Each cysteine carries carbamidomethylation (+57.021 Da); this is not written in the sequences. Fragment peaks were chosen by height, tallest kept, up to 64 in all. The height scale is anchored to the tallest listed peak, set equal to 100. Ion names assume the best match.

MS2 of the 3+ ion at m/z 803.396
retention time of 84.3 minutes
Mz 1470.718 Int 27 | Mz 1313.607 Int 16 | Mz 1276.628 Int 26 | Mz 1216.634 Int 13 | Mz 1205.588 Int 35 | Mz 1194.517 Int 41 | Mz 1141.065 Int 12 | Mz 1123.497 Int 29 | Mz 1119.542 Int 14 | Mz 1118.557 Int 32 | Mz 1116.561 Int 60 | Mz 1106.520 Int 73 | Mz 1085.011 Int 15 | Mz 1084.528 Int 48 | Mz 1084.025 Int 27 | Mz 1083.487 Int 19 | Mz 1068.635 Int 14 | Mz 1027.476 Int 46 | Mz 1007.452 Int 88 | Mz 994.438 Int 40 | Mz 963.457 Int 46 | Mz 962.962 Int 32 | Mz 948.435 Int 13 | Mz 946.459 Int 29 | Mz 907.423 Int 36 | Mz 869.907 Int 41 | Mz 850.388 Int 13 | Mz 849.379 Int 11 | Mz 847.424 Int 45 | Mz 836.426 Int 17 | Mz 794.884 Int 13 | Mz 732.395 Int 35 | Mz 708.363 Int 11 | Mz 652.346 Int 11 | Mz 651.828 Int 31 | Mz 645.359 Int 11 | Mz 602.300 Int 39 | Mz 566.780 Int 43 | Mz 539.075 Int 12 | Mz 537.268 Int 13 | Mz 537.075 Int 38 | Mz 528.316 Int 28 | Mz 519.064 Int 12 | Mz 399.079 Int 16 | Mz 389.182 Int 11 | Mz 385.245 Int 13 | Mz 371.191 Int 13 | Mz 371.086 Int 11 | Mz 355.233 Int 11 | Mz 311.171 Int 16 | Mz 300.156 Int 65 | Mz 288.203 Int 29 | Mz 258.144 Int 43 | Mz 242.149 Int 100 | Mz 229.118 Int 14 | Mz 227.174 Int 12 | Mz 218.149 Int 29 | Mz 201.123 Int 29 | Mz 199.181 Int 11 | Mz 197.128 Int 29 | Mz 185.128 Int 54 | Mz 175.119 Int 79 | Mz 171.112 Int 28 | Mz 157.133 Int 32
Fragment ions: 175.119 is y1; 645.359 is y6; 732.395 is y7; 847.424 is y8; 1007.452 is y9; 1106.520 is y10; 1205.588 is y11; 1276.628 is y12; 1470.718 is y14; 869.907 is y16²⁺; 962.962 is y18²⁺; 1027.476 is y19²⁺; 1084.025 is y20²⁺; 242.149 is b3; 355.233 is b4; 566.780 is b11²⁺; 602.300 is b12²⁺; 651.828 is b13²⁺; 157.133 is int AL-CO; 171.112 is int AV; 185.128 is int AL; 199.181 is int LL-CO; 227.174 is int LL; 963.457 is y18²⁺ isotope; 1084.528 is y20²⁺ isotope
Call: GALLESVHMGHAVVCDSSGQVVR [near certain]
Molecular formula: C100H166N32O33S2 | Monoisotopic mass: 2407.1736 Da | Share of listed intensity explained: 54% | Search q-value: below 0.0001 | Source protein: L-asparaginase, thermolabile family (SPO3349, Q5LN63) | Species: Ruegeria pomeroyi | Neutral mass: 2407.166 Da | Order taken from the database: G1-L3, S6-V7, H8-M9, G10-H11, S18-V22
Probably co-isolated: SGIMVGLGETEQQVR, 2+, precursor 802.41. Ions: 258.144 is b3; 389.182 is b4; 946.459 is y8; 1116.561 is y10

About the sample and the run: Organisms in this study: Alteromonas macleodii and Ruegeria pomeroyi DSS-3. Sample details: strain: DSS-3; material: cells; medium: acetate. Protease: trypsin. Data acquired on Orbitrap Fusion.